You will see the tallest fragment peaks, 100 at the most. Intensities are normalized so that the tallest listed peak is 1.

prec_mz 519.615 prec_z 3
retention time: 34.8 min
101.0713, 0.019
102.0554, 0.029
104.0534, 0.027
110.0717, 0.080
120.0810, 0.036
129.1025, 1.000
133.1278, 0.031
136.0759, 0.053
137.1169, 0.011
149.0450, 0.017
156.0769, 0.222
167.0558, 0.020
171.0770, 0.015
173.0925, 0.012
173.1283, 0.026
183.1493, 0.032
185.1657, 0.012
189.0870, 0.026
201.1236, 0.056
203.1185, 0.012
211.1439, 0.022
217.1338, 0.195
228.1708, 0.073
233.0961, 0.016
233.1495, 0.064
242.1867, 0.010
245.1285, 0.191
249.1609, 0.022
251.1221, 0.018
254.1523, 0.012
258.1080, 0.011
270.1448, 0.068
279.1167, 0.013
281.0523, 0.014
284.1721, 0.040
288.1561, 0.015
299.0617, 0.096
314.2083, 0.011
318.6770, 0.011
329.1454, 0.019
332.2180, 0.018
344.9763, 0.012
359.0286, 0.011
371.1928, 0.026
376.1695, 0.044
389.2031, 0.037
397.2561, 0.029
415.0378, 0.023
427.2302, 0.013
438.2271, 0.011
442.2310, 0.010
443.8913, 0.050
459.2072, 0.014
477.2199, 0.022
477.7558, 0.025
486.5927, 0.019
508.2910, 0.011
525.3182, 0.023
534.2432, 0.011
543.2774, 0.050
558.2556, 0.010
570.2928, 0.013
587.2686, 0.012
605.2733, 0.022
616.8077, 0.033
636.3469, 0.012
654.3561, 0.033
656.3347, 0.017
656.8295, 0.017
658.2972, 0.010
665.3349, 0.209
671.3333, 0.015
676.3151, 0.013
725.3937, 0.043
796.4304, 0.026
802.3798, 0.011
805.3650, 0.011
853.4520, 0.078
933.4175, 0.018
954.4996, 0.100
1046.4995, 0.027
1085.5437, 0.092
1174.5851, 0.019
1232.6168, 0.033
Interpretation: VKPFMTGAAEQIKH
Reliability: 0.99
Close rivals: none found
Calculated monoisotopic mass: 1555.8181 Da
Bonds covered: 13 of 13
Residues whose order the peaks leave open: none
Annotation: 156.0769 y1, 284.1721 y2, 397.2561 y3, 525.3182 y4, 654.3561 y5, 725.3937 y6, 796.4304 y7, 853.4520 y8, 427.2302 y8++, 954.4996 y9, 477.7558 y9++, 1085.5437 y10, 543.2774 y10++, 1232.6168 y11, 616.8077 y11++, 665.3349 y12++, 443.8913 y12+++, 486.5927 y13+++, 228.1708 b2, 508.2910 y4-NH3, 636.3469 y5-H2O, 318.6770 y5-H2O++, 656.3347 y12-H2O++, 211.1439 b2-NH3, 329.1454 int AEQ, 371.1928 int EQI, 376.1695 int PFM, 442.2310 int AEQI, 477.2199 int PFMT, 605.2733 int PFMTGA, 101.0713 imm. Q, 102.0554 imm. E, 104.0534 imm. M, 110.0717 imm. H, 120.0810 imm. F

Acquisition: The sample analysed here came from Homo sapiens. Conditions of this sample: extract: whole proteome; method: triplex SILAC (light/medium/heavy), basic reversed-phase fractionation, Q Exactive; silac mix: light DMSO, medium lenalidomide 1 uM, heavy lenalidomide 10 uM; fraction: 08. Ions fragmented via HCD.